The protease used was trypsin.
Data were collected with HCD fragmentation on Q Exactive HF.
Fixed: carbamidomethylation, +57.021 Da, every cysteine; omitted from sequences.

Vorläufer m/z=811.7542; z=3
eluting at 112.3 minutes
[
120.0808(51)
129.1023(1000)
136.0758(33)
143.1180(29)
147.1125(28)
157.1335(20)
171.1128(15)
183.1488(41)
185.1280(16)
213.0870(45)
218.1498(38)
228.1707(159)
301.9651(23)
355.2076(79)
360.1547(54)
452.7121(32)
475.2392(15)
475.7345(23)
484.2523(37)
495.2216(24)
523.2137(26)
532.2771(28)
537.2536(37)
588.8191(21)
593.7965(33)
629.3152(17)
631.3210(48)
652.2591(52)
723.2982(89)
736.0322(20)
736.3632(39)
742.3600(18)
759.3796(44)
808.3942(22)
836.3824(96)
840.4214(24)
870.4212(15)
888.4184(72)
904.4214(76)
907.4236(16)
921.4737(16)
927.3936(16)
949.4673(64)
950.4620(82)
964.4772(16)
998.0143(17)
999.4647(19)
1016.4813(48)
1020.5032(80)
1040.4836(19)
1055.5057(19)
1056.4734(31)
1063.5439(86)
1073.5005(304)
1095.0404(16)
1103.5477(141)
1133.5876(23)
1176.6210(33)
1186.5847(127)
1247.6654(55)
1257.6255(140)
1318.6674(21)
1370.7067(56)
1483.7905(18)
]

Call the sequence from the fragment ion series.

The precursor's neutral mass is 2432.241 Da, given m/z 811.7542 and charge 3+.

The y series is read from the C-terminus and starts from water plus a proton (19.018):
y1 147.1125: +128.0947 = K
y2 218.1498: +71.0373 = A
y3 355.2076: +137.0578 = H
y4 484.2523: +129.0447 = E
y5 631.3210: +147.0687 = F
y6 759.3796: +128.0586 = Q
y7 888.4184: +129.0388 = E
y8 1016.4813: +128.0629 = Q
y9 1073.5005: +57.0192 = G
y10 1186.5847: +113.0842 = L/I
y11 1257.6255: +71.0408 = A
y12 1370.7067: +113.0812 = L/I
y13 1483.7905: +113.0838 = L/I
What remains between the final y ion and the whole peptide (MH+)? 949.46 = an unresolved gap

From a start of one proton (1.007), the b ions read from the N-terminal end:
b2 228.1707: +227.1634 = maybe K + V; order not shown
b(n) 950.4620: +722.2913 = an unresolved gap
b(n) 1063.5439: +113.0819 = L/I
b(n) 1176.6210: +113.0771 = L/I
b(n) 1247.6654: +71.0444 = A

These singly charged ions give only part of the sequence: <gap 227.1634><gap 722.2913>LLALGQEQFEHAK. L is written for L/I.

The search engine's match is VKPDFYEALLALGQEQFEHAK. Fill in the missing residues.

VK weighs 227.163, for the gap of 227.1634.
PDFYEA weighs 722.291, for the gap of 722.2913.
Whole peptide: calculated 2432.238 Da, measured 2432.241.

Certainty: 0.99
Assigned peaks: 120.0808: Imm-F | 129.1023: y1-H2O | 136.0758: Imm-Y | 143.1180: int. LG-CO | 147.1125: y1 | 157.1335: int. AL-CO | 171.1128: int. LG | 185.1280: int. AL | 213.0870: int. PD | 218.1498: y2 | 228.1707: b2 | 355.2076: y3 | 360.1547: int. PDF | 475.7345: b8++ | 484.2523: y4 | 532.2771: b9++ | 537.2536: y9++ | 588.8191: b10++ | 593.7965: y10++ | 629.3152: y11++ | 631.3210: y5 | 652.2591: int. PDFYE | 723.2982: int. PDFYEA | 736.0322: y19+++ | 736.3632: y19+++ iso1 | 759.3796: y6 | 888.4184: y7 | 950.4620: b8 | 1016.4813: y8 | 1056.4734: y9-NH3 | 1063.5439: b9 | 1073.5005: y9 | 1095.0404: y19-NH3++ | 1103.5477: y19++ | 1176.6210: b10 | 1186.5847: y10 | 1247.6654: b11 | 1257.6255: y11 | 1370.7067: y12 | 1483.7905: y13